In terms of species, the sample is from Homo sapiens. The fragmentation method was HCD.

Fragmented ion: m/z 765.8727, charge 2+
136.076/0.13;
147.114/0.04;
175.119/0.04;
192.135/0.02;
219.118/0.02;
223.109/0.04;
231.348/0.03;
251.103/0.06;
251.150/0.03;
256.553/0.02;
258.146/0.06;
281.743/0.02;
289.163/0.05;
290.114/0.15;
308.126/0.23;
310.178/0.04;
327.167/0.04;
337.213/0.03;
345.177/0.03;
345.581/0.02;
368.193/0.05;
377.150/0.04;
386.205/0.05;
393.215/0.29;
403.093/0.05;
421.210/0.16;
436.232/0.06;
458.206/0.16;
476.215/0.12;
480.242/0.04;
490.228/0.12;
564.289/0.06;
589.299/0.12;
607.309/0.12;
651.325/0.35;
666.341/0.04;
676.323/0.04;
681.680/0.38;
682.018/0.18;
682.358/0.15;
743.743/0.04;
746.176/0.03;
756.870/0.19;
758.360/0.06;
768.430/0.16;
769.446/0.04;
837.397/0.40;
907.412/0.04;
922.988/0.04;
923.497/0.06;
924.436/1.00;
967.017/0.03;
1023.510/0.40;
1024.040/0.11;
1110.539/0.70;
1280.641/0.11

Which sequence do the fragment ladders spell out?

Precursor m/z 765.8727 at 2+ works out to 1529.731 Da neutral mass.

y ladder (C-terminus first), start = water + proton (19.018):
y1 175.119: +156.101 = R
y2 289.163: +114.044 = N
y3 436.232: +147.069 = F
y4 564.289: +128.057 = Q
y5 651.325: +87.036 = S
y6 837.397: +186.072 = W
y7 924.436: +87.039 = S
y8 1023.510: +99.074 = V
y9 1110.539: +87.029 = S
y11 1280.641: +170.102 = perhaps A + V, or G + L/I (order unknown)
What is left from the last y ion to MH+: 250.10 = perhaps S + Y (order unknown)

Take a proton (1.007) as the start and read the b series from the N-terminus:
b2 251.103: +250.096 = perhaps S + Y (order unknown)
b3 308.126: +57.023 = G
b4 421.210: +113.084 = L/I
b 607.309: +186.099 = perhaps W, or S + V (order unknown)

Together the steps give {250.096}GLSVSWSQFNR, with each open stretch written as its mass. Leu and Ile weigh the same, so both are written L.

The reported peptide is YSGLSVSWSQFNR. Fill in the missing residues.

The gap of 250.096 is YS, calculated 250.095.
The whole peptide comes to 1529.726 Da, against 1529.731 measured.

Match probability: 99%
Ions assigned:
- y(7), 924.44
- y(9), 1110.54
- y(8), 1023.51
- y(6), 837.40
- y(5), 651.33
- a(4), 393.22
- b(3), 308.13
- p-H2O²⁺, 756.87
- b(4), 421.21
- b(3)-H2O, 290.11
- Imm-Y, 136.08
- b(6), 607.31
- b(5)-H2O, 490.23
- b(6)-H2O, 589.30
- y(11), 1280.64
- b(2), 251.10
- y(4), 564.29
- internal SGL, 258.15
- y(3), 436.23
- y(2), 289.16
- a(2), 223.11
- b(7)-H2O, 676.32
- y(1), 175.12
- y(7)-NH3, 907.41
- internal SGLS, 345.18